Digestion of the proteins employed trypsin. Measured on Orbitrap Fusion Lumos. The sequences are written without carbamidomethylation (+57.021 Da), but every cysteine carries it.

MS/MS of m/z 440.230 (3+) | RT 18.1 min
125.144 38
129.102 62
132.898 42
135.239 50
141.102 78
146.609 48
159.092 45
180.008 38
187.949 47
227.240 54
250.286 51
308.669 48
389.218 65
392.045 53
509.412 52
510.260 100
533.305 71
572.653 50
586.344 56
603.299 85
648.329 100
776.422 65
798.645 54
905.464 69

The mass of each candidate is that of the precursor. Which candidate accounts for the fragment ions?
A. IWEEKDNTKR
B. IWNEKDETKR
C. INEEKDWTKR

B fits best.

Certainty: very strong, 99%
Annotation:
* 648.33 = y_5
* 510.26 = y_8^2
* 603.30 = y_9^2
* 533.31 = y_4
* 905.46 = y_7
* 776.42 = y_6
* 159.09 = imm W